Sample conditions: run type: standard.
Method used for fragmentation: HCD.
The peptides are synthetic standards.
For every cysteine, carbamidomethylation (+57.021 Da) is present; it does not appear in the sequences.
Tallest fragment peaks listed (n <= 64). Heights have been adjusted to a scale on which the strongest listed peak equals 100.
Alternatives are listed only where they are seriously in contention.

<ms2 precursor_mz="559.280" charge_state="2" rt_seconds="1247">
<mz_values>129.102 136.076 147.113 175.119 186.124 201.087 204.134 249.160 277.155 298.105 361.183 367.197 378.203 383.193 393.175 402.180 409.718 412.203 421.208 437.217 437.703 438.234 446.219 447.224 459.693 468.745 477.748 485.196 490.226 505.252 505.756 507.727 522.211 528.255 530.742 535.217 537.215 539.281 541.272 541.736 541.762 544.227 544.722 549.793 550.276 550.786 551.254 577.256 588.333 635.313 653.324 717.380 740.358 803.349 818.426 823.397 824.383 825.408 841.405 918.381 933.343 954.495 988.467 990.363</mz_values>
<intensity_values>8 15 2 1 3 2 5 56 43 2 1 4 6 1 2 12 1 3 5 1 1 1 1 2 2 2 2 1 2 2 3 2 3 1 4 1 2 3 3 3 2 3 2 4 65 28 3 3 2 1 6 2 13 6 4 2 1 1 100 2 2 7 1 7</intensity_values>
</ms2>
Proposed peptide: YLTSNTAYGK
Estimated probability: 99%
Close rivals: none
Modifications: none | Monoisotopic mass: 1116.5451 Da
Peak labels: y1-H2O 129.102, imm Y 136.076, y1 147.113, y2-H2O 186.124, y2 204.134, a2 249.160, b2 277.155, y3 367.197, b3 378.203, internal-TAYG 393.175, y8-H2O^2 412.203, y8^2 421.208, y4 438.234, b4-H2O 447.224, y9-H2O^2 468.745, y9^2 477.748, y5 539.281, parent-H2O^2 550.276, y6-H2O 635.313, y6 653.324, y7 740.358, y8-H2O 823.397, y8-NH3 824.383, y8 841.405, y9 954.495